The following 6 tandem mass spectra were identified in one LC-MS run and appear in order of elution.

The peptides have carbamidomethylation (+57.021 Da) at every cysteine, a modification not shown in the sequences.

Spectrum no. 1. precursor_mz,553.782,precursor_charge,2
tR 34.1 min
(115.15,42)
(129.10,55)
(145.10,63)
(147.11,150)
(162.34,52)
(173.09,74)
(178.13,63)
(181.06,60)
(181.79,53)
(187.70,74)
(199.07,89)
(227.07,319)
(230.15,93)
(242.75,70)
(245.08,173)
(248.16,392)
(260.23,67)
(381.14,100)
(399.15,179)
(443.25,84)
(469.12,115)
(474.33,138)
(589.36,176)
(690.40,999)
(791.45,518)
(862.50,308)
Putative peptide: EN(+0.98)ATTDLLTK
P(correct): 99%
Chemical formula: C46H79N11O20; Organism: Homo sapiens; Neutral mass: 1105.549 Da
Peak annotations: y1 147.11, y2 248.16, y4 474.33, y5 589.36, y6 690.40, y7 791.45, y8 862.50, b2 245.08, y1-H2O 129.10, y2-H2O 230.15, b2-H2O 227.07, b4-H2O 399.15, AT-CO internal 145.10, AT internal 173.09, TDLL internal 443.25

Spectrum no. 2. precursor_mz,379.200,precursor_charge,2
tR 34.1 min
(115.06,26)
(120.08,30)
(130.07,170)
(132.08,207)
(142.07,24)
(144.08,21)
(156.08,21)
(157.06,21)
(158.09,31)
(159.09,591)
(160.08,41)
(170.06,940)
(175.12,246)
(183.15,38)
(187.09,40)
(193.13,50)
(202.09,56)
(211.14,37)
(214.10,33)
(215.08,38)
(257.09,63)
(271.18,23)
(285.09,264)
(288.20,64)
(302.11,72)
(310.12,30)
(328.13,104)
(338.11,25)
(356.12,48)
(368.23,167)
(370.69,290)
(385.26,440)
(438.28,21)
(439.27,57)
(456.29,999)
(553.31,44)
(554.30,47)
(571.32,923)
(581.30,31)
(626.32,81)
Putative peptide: WDAPLR
P(correct): 90%
Chemical formula: C35H52N10O9; Organism: Homo sapiens; Neutral mass: 756.385 Da
Peak annotations: y1 175.12, y2 288.20, y3 385.26, y4 456.29, y5 571.32, b2 302.11, y1-NH3 158.09, y2-NH3 271.18, y3-NH3 368.23, y4-H2O 438.28, y4-NH3 439.27, y5-H2O 553.31, y5-NH3 554.30, prec-NH3 2+ 370.69, PL-CO internal 183.15, PL internal 211.14, imm W 159.09

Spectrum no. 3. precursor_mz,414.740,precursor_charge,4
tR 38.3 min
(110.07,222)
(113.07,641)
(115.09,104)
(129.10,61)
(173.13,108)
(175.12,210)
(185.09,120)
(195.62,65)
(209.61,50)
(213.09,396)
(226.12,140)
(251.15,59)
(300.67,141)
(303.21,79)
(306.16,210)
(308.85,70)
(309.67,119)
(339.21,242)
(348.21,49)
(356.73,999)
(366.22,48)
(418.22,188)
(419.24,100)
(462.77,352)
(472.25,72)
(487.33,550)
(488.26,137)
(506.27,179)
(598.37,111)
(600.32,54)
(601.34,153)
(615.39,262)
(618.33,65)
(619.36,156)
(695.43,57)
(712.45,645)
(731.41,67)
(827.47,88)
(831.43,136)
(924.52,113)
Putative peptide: (+42.01)-APAHLSLPDPQALKR
P(correct): 90%
Chemical formula: C74H122N22O21; Organism: Homo sapiens; Neutral mass: 1654.931 Da
Peak annotations: y1 175.12, y2 303.21, y4 487.33, y5 615.39, y6 712.45, y6 2+ 356.73, y7 827.47, y8 924.52, y8 2+ 462.77, y8 3+ 308.85, y5-NH3 598.37, y6-NH3 2+ 348.21, PD-CO internal 185.09, PD internal 213.09, PQ internal 226.12, HL internal 251.15, PAH internal 306.16, PAHL internal 419.24, PAHLS internal 506.27, PAHLSL internal 619.36, imm H 110.07

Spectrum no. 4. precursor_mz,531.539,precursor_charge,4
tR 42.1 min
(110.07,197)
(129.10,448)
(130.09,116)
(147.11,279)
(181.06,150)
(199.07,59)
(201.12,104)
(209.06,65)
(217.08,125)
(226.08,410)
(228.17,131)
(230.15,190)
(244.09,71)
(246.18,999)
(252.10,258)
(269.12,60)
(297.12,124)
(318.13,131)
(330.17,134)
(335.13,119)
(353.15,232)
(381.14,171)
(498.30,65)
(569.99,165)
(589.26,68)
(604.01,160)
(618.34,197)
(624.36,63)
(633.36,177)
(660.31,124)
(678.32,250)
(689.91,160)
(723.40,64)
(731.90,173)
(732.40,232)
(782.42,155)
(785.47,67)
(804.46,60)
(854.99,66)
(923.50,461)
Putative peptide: ENATTDLLTKLPAHTVGDVK
P(correct): 90%
Chemical formula: C92H155N25O32; Organism: Homo sapiens; Neutral mass: 2122.127 Da
Peak annotations: y1 147.11, y2 246.18, y6 618.34, y9 923.50, y12 2+ 633.36, y13 2+ 689.91, y16 3+ 569.99, b2 244.09, y1-H2O 129.10, y1-NH3 130.09, y2-H2O 228.17, y12-H2O 2+ 624.36, b2-H2O 226.08, b3-H2O 297.12, TD-H2O internal 199.07, TV internal 201.12, TD internal 217.08, TK internal 230.15, TTD internal 318.13, TDL internal 330.17, imm H 110.07

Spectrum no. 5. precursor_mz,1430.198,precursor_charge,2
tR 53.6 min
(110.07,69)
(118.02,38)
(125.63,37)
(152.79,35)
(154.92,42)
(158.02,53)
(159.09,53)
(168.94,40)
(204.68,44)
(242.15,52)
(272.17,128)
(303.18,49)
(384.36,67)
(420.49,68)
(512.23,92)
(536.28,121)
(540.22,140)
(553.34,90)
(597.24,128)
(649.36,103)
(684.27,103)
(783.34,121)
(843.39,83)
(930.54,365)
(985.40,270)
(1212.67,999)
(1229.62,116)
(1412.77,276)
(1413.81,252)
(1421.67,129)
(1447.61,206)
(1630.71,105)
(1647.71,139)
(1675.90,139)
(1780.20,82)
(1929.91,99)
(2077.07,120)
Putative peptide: (-17.03)-QYQHGSVSDTVFDSIPANPALLTYPR
P(correct): 90%
Chemical formula: C129H191N33O41; Organism: Homo sapiens; Neutral mass: 2858.381 Da
Peak annotations: y2 272.17, y4 536.28, y5 649.36, y8 930.54, y11 1212.67, y13 1412.77, y19 2077.07, b4 540.22, b5 597.24, b6 684.27, b7 783.34, b9 985.40, b13 1447.61, b15 1647.71, b15-NH3 1630.71, a4 512.23, prec-NH3 2+ 1421.67, imm H 110.07

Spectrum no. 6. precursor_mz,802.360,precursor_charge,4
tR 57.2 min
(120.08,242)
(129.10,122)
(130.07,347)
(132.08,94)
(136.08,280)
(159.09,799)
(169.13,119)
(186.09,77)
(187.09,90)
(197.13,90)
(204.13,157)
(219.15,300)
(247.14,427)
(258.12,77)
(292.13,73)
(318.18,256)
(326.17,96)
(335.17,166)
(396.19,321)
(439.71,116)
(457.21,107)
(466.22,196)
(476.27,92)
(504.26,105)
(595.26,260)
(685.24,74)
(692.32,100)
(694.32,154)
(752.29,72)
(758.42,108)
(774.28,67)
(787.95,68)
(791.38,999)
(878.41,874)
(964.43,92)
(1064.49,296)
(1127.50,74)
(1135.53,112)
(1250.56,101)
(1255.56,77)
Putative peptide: VFAWGMGTNYQLGTGQDEDAWSPVEMMGK via the M+1 peak
P(correct): 90%
Chemical formula: C141H205N35O45S3; Organism: Homo sapiens; Neutral mass: 3205.411 Da (M+1 peak)
Peak annotations: y2 204.13, y3 335.17, y4 466.22, y5 595.26, y6 694.32, y7 791.38, y7 2+ 396.19, y8 878.41, y8 2+ 439.71, y9 1064.49, y10 1135.53, y11 1250.56, b2 247.14, b3 318.18, b4 504.26, b6 692.32, b9 964.43, b10 1127.50, b11 1255.56, y1-H2O 129.10, a2 219.15, a4 476.27, PV-CO internal 169.13, GQ internal 186.09, PV internal 197.13, AW internal 258.12, YQ internal 292.13, PVE internal 326.17, imm F 120.08, imm Y 136.08, imm W 159.09

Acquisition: Sampled organism(s): Homo sapiens. The enzyme used for digestion was trypsin. These are HCD spectra.